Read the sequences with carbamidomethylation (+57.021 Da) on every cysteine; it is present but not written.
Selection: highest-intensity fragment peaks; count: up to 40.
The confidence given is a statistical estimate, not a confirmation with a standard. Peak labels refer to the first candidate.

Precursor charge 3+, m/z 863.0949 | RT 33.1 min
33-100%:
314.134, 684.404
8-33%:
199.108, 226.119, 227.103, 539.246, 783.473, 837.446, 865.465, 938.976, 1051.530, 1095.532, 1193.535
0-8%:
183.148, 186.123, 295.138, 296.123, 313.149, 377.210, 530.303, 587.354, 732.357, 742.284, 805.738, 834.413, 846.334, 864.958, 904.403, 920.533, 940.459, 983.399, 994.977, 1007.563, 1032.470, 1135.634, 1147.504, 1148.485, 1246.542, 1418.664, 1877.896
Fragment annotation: 377.210 is y3 +TTR | 587.354 is y5 +PL | 684.404 is y6 +P | 783.473 is y7 +V | 920.533 is y8 +H | 1007.563 is y9 +S | 938.976 is y17^2 | 1051.530 is y19^2 +PQ | 732.357 is y13-NH3^2 | 295.138 is int. SPQ-H2O | 296.123 is int. PES-H2O | 313.149 is int. SPQ | 314.134 is int. PES | 539.246 is int. PESPQ
Ranked matches:
1. TAPESPQPIADDDDKSHVPPLTTR	0.90
Formula: C110H175N31O41 | Calculated monoisotopic mass: 2586.2562 Da | Share of listed intensity explained: 53% | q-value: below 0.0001 | Precursor neutral mass: 2586.263 Da | Residues whose order the peaks leave open: T1-S5, P6-Q7, P8-K15, P20-L21, T22-R24

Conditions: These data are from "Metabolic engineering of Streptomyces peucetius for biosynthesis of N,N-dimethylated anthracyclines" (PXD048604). The analysed material came from Streptomyces peucetius subsp. caesius. The protease here was trypsin. Measured on Q Exactive HF (HCD).